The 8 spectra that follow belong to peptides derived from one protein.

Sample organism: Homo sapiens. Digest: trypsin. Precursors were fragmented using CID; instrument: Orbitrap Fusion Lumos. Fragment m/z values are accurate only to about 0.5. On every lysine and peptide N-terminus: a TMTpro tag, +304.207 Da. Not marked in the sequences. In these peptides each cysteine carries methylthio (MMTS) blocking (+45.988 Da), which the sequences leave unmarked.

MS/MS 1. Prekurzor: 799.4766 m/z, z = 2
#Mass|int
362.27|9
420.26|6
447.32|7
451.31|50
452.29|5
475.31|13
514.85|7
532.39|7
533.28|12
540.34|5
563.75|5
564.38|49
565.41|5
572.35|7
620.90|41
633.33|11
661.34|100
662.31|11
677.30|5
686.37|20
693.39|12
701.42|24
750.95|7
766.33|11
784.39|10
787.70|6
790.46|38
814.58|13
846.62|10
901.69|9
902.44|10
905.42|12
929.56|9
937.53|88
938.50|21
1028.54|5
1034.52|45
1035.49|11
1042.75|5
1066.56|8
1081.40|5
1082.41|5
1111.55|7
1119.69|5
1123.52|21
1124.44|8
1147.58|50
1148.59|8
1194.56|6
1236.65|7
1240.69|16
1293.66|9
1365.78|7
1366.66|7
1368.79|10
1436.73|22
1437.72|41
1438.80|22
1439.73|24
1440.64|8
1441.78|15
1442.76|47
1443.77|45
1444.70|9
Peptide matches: {"GLGEPFEIK": "99%"}
Fragment annotation: b1 at 362.27 | a2 at 447.32 | y1 at 451.31 | y1 isotope at 452.29 | b2 at 475.31 | b3 at 532.39 | y2 at 564.38 | y2 isotope at 565.41 | a4 at 633.33 | b4 at 661.34 | b4 isotope at 662.31 | y3 at 693.39 | prec-H2O++ at 790.46 | b6 at 905.42 | y5 at 937.53 | y5 isotope at 938.50 | b7 at 1034.52 | b7 isotope at 1035.49 | y6 at 1066.56 | a8 at 1119.69 | y7 at 1123.52 | y7 isotope at 1124.44 | b8 at 1147.58 | b8 isotope at 1148.59 | y8 at 1236.65

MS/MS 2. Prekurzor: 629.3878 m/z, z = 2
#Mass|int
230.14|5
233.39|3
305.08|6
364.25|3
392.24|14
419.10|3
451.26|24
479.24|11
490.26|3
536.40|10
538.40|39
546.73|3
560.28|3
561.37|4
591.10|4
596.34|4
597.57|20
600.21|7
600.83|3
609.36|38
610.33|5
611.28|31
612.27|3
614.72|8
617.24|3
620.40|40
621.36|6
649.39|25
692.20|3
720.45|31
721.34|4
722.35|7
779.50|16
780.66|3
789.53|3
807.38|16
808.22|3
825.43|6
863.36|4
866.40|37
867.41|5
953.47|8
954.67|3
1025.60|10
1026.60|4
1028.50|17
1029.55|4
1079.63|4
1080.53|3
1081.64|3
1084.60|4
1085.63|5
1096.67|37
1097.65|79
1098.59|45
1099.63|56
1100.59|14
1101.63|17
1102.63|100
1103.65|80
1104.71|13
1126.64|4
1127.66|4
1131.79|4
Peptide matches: {"SSGLASK": "99%"}
Fragment annotation: a1 at 364.25 | b1 at 392.24 | a2 or y1 at 451.26 | b2 at 479.24 | b3 at 536.40 | y2 at 538.40 | y3 at 609.36 | y3 isotope at 610.33 | prec-H2O++ at 620.40 | b4 at 649.39 | b5 at 720.45 | b5 isotope at 721.34 | y5 at 779.50 | y5 isotope at 780.66 | b6-H2O at 789.53 | b6 at 807.38 | b6 isotope at 808.22 | y6 at 866.40 | y6 isotope at 867.41

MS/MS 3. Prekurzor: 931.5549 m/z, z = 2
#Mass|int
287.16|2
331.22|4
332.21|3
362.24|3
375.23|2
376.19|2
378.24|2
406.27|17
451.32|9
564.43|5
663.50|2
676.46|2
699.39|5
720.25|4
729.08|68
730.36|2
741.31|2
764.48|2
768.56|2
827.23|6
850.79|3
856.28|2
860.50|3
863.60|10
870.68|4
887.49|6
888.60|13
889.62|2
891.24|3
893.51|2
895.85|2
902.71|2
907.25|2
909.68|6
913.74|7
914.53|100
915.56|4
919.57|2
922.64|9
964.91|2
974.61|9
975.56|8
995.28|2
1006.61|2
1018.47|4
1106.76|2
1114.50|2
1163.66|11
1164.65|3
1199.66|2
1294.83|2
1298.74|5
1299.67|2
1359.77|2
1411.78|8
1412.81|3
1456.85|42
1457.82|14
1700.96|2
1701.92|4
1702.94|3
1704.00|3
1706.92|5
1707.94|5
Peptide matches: {"TPPVGMSPQVLK": "99%"}
Fragment annotation: a1 at 378.24 | b1 at 406.27 | y1 at 451.32 | y2 at 564.43 | y3 at 663.50 | b4 at 699.39 | y11++ at 729.08 | b6 at 887.49 | y5 at 888.60 | y5 isotope at 889.62 | prec-H2O++ at 922.64 | b7 at 974.61 | y7 at 1106.76 | y8 at 1163.66 | y8 isotope at 1164.65 | b9 at 1199.66 | b10 at 1298.74 | b10 isotope at 1299.67 | y10 at 1359.77 | b11 at 1411.78 | b11 isotope at 1412.81 | y11 at 1456.85 | y11 isotope at 1457.82

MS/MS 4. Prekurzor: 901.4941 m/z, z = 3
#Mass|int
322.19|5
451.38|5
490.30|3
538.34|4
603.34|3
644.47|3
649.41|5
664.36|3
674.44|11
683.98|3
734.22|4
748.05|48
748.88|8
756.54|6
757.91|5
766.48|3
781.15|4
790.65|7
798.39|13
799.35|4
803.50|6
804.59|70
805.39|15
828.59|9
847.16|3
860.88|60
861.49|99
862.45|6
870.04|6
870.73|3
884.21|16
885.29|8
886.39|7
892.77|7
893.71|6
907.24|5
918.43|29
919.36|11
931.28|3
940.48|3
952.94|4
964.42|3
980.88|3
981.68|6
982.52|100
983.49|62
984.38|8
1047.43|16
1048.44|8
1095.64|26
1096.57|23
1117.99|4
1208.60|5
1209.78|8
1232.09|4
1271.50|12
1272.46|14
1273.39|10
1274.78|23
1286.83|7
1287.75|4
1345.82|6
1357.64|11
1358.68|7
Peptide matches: {"GGALAEDEPAAAHLLPSPYSK": "99%"}
Fragment annotation: y1 at 451.38 | b3 at 490.30 | y2 at 538.34 | b4 at 603.34 | b5 at 674.44 | b13++ at 748.05 | y4 at 798.39 | y4 isotope at 799.35 | b6 at 803.50 | b14++ at 804.59 | y13++ at 828.59 | b15++ at 860.88 | b7 at 918.43 | b7 isotope at 919.36 | b17++ at 952.94 | y6-H2O at 964.42 | y6 at 982.52 | y6 isotope at 983.49 | b8 at 1047.43 | b8 isotope at 1048.44 | y7 at 1095.64 | y7 isotope at 1096.57 | y8 at 1208.60 | y9 at 1345.82 | b12 at 1357.64 | b12 isotope at 1358.68

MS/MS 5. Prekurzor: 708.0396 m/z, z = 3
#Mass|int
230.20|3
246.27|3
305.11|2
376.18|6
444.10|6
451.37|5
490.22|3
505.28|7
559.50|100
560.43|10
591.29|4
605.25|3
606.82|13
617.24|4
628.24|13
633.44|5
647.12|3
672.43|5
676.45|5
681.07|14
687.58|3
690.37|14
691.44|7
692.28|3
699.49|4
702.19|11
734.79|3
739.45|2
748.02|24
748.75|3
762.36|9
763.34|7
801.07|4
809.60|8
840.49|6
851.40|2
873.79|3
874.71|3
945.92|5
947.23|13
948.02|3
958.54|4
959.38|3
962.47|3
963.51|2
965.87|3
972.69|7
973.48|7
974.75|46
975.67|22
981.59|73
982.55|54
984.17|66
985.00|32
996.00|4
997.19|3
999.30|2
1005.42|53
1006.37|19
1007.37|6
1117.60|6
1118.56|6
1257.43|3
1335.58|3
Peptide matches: {"AEQEQDGKPSPGDR": "99%"}
Fragment annotation: b1 at 376.18 | y4 at 444.10 | b2 at 505.28 | y8++ at 559.50 | a3 at 605.25 | y6 at 628.24 | b3 at 633.44 | y10++ at 681.07 | prec-H2O+++ at 702.19 | b8++ at 748.02 | b4 at 762.36 | y12++ at 809.60 | b13++ at 974.75 | b6 at 1005.42 | b6 isotope at 1006.37 | y8 at 1117.60

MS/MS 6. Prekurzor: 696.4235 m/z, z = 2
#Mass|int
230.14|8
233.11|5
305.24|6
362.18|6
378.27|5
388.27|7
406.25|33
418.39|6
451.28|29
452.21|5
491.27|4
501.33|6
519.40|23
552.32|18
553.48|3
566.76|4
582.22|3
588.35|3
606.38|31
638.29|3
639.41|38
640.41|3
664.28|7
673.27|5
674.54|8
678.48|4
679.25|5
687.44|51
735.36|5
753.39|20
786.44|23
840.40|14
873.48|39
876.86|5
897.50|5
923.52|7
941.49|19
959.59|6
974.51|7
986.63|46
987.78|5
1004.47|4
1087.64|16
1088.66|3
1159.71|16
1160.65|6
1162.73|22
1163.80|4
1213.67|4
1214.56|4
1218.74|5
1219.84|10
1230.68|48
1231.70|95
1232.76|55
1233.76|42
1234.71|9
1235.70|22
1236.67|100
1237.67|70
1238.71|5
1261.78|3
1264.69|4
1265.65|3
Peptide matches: {"TLSFSTK": "99%"}
Fragment annotation: a1 at 378.27 | b1 at 406.25 | y1 at 451.28 | y1 isotope at 452.21 | a2 at 491.27 | b2-H2O at 501.33 | b2 at 519.40 | y2 at 552.32 | y2 isotope at 553.48 | b3-H2O at 588.35 | b3 at 606.38 | y3 at 639.41 | y3 isotope at 640.41 | prec-H2O++ at 687.44 | b4-H2O at 735.36 | b4 at 753.39 | y4 at 786.44 | b5 at 840.40 | y5 at 873.48 | b6-H2O at 923.52 | b6 at 941.49 | y6 at 986.63 | y6 isotope at 987.78

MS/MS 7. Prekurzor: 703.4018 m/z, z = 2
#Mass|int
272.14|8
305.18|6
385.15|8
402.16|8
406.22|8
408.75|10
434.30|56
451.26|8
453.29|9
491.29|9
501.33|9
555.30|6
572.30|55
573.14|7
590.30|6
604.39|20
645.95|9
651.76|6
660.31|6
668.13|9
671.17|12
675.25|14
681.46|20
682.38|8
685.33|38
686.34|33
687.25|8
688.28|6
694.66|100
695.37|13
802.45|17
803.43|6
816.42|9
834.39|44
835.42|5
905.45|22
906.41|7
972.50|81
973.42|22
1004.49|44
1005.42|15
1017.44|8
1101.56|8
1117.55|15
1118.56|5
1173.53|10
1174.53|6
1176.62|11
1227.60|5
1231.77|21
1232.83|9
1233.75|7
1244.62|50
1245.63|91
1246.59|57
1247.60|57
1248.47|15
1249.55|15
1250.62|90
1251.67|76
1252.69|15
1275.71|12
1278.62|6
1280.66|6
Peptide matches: {"EGLTEAVLNR": "99%"}
Fragment annotation: y2-NH3 at 272.14 | y3-NH3 at 385.15 | y3 at 402.16 | a1 at 406.22 | b1 at 434.30 | b2 at 491.29 | y4 at 501.33 | y5-NH3 at 555.30 | y5 at 572.30 | y5 isotope at 573.14 | b3 at 604.39 | prec-H2O++ at 694.66 | prec-NH3++ at 695.37 | y7 at 802.45 | y7 isotope at 803.43 | b5-H2O at 816.42 | b5 at 834.39 | b5 isotope at 835.42 | b6 at 905.45 | b6 isotope at 906.41 | y9 at 972.50 | y9 isotope at 973.42 | b7 at 1004.49 | b7 isotope at 1005.42 | b8 at 1117.55 | b8 isotope at 1118.56 | b9 at 1231.77 | b9 isotope at 1232.83

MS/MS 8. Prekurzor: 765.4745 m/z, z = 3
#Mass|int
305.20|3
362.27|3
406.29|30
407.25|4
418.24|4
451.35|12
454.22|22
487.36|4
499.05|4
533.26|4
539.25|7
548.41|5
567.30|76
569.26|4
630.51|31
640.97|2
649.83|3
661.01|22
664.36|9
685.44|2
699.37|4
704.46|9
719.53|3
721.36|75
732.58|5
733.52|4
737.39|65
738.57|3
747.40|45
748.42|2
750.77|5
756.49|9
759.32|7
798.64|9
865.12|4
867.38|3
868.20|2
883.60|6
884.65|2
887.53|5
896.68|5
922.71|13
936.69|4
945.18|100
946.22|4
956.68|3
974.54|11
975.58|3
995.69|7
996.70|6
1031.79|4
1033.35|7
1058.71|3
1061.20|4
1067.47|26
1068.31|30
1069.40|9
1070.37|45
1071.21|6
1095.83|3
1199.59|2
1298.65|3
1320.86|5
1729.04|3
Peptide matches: {"TPPVGMSPQVLKK": "99%"}
Fragment annotation: b1 at 406.29 | b1 isotope at 407.25 | y1 at 451.35 | y3++ at 499.05 | y4++ at 548.41 | y12+++ at 630.51 | b10-H2O++ at 640.97 | b10++ at 649.83 | y6++ at 661.01 | b4 at 699.37 | y7++ at 704.46 | b5 at 756.49 | y9++ at 798.64 | y2 at 883.60 | y2 isotope at 884.65 | b6 at 887.53 | y11++ at 896.68 | b12++ at 922.71 | y12++ at 945.18 | b7 at 974.54 | b7 isotope at 975.58 | y4 at 1095.83 | b9 at 1199.59 | b10 at 1298.65 | y6 at 1320.86

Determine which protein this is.
Kinesin-like protein KIF26B (KIF26B, Q2KJY2).